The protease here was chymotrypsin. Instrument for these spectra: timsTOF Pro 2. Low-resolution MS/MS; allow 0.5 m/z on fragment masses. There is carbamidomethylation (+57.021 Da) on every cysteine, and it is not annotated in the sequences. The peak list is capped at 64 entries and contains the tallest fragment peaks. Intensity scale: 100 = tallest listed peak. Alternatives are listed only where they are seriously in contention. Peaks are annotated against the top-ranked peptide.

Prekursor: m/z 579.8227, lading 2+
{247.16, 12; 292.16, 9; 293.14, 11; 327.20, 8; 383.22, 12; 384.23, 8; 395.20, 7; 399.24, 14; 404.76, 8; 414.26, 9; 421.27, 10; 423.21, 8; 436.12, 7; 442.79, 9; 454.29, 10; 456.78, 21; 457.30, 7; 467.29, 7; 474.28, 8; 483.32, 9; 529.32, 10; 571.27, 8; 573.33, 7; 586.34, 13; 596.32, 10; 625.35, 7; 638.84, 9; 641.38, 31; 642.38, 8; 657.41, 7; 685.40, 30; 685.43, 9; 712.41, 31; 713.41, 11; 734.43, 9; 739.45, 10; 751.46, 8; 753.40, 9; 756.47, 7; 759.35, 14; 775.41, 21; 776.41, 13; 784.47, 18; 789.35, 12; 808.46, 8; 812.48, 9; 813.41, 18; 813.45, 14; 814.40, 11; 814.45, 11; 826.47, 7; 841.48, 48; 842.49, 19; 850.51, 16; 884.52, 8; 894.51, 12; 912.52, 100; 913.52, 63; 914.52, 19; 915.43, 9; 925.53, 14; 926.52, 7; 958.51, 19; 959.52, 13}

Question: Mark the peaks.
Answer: y2 +VE = 247.16 | y5 +VGA = 474.28 | y6 +V = 573.33 | y8 +EG = 759.35 | y10 +AK = 958.51 | b5 = 529.32 | b6 +G = 586.34 | b7 +V = 685.40 | b8 +V = 784.47 | b9 +G = 841.48 | b10 +A = 912.52 | b4-NH3 = 383.22 | b10-H2O = 894.51 | a7 = 657.41 | a8 = 756.47 | b9 M+1 = 842.49 | b10 M+1 = 913.52 | y10 M+1 = 959.52

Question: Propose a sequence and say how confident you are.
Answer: SIAKEGVVGAVE (99%)

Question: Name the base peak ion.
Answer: The peak at m/z 912.52 is b10: the first 10 residues (SIAKEGVVGA), charge 1+.

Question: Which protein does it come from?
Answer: Gamma-synuclein (SNCG, O76070), residues 9 to 20.